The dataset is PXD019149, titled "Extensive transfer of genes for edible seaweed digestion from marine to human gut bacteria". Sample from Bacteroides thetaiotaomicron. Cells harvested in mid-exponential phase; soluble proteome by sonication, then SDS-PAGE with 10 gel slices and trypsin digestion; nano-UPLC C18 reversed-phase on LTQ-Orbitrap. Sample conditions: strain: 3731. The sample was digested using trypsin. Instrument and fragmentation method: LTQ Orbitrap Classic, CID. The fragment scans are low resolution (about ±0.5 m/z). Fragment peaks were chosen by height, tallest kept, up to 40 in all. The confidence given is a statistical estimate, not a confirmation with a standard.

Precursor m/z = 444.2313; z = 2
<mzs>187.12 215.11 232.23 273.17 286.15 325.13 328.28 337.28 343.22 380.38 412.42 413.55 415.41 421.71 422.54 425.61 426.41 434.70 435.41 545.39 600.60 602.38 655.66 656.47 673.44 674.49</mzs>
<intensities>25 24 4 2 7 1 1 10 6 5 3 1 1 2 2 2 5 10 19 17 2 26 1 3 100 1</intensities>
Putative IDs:
  TLAGPTN[+0.9840]GR, good
PTMs: deamidation on N7
Chemical formula: C36H62N12O14
Monoisotopic mass: 886.4508 Da
Bonds covered: 4 of 8
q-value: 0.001
Species: Bacteroides thetaiotaomicron
Precursor neutral mass: 886.448 Da
Fragment ions:
- 232.23: y2 +GR
- 545.39: y5 +PTN[+0.9840]
- 602.38: y6 +G
- 673.44: y7 +A
- 337.28: y7^2
- 286.15: b3 +TLA
- 343.22: b4 +G
- 187.12: a2
- 412.42: a5
- 215.11: b2 or y2-NH3
- 435.41: prec-H2O^2
- 674.49: y7 M+1